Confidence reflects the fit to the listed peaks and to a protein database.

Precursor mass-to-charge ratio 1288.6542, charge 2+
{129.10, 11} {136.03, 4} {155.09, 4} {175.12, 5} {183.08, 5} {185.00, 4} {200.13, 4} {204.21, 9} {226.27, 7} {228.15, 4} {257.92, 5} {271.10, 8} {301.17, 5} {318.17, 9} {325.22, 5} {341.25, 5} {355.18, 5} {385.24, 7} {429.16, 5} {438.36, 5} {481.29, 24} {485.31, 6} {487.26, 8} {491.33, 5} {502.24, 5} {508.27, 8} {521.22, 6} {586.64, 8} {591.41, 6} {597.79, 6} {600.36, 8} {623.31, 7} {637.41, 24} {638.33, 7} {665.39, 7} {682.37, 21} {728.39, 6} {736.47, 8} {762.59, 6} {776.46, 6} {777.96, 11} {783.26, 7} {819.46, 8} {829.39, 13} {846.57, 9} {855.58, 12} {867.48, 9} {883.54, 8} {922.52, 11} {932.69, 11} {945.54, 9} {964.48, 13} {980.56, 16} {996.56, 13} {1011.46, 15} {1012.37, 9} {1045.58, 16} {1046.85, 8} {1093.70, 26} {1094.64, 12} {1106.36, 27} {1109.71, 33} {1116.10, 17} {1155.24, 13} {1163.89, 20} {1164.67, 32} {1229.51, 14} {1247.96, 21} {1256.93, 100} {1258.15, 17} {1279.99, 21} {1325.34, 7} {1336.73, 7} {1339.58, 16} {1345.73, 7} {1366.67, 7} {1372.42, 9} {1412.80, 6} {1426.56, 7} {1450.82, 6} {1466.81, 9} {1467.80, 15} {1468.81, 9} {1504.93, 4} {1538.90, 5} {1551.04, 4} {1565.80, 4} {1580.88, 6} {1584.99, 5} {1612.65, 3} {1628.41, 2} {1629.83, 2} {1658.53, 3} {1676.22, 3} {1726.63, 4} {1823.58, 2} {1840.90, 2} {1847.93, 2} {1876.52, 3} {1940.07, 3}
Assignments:
1109.71 b9
637.41 y6
481.29 y4
1279.99 parent-H2O^2
1011.46 y10
1467.80 y14
996.56 b8
855.58 a7 or b15^2
129.10 y1-H2O
1468.81 y14+i
1466.81 b12
318.17 y3
1012.37 y10+i
867.48 y8
204.21 y2
736.47 y7
883.54 b7
508.27 b4
638.33 y6+i
623.31 b5
1580.88 y15
491.33 b4-NH3
301.17 y3-NH3
1565.80 b13
136.03 Imm-Y
1940.07 b17
1840.90 b16
Candidates, best first:
#1 THLRDM[Oxidation]IILPEMVGSMVGVYNGK 99%
Modified residues: oxidation on M6
Chemical formula: C112H186N30O33S3
Monoisotopic mass: 2575.2961 Da
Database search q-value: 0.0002
Source protein: Small ribosomal subunit protein uS19 (RPS15, P62841)
Taxon: Homo sapiens
Precursor neutral mass: 2575.294 Da

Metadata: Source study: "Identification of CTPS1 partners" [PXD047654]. The sample originates from Homo sapiens. Sample conditions: strain: HEK293T; material: cells; extract: GFP-Trap immunoprecipitate, on-bead tryptic digest. Protein cleavage by trypsin. For these measurements the instrument was Orbitrap Fusion and fragmentation was done by HCD. Fragment masses are of low resolution, good to about 0.5 m/z.